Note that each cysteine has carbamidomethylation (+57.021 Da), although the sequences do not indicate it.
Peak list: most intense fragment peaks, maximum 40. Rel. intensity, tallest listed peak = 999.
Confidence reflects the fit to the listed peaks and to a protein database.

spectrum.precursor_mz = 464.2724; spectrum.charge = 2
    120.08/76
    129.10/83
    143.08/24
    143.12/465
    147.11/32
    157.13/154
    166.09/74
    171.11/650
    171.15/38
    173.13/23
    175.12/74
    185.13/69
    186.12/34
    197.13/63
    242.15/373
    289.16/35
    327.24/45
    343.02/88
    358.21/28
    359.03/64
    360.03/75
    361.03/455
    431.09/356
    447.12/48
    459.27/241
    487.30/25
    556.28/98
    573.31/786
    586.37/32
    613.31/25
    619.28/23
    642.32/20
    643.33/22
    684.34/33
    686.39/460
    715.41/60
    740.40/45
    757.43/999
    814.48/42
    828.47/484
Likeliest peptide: VAALNGLNR - 0.99
Modifications: none; Calculated mass: 926.5298 Da; Mass error: +0.5 ppm; Share of listed intensity explained: 73%; Bonds covered: 7 of 8; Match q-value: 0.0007; Taxon: Escherichia coli
Identified fragments:
    120.08/76 none
    129.10/83 none
    143.08/24 internal AA
    143.12/465 a2
    147.11/32 none
    157.13/154 internal AL-CO
    166.09/74 none
    171.11/650 b2
    171.15/38 none
    173.13/23 none
    175.12/74 y1
    185.13/69 internal AL
    186.12/34 none
    197.13/63 none
    242.15/373 b3
    289.16/35 y2
    327.24/45 none
    343.02/88 none
    358.21/28 none
    359.03/64 none
    360.03/75 none
    361.03/455 none
    431.09/356 none
    447.12/48 none
    459.27/241 y4
    487.30/25 none
    556.28/98 y5-NH3
    573.31/786 y5
    586.37/32 none
    613.31/25 none
    619.28/23 none
    642.32/20 none
    643.33/22 none
    684.34/33 none
    686.39/460 y6
    715.41/60 none
    740.40/45 y7-NH3
    757.43/999 y7
    814.48/42 none
    828.47/484 y8

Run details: Sample source (organism): Escherichia coli. Conditions of this sample: strain: chi1488 (minicell-producing); material: minicells (cell poles); extract: anti-GFP pull-down of MS2-GFP-bound RNA, on-bead tryptic digest. Digestion of the proteins employed trypsin. The instrument in this experiment was Q Exactive Plus. Where isotope peaks gave a fragment's charge, it was converted to its singly charged m/z.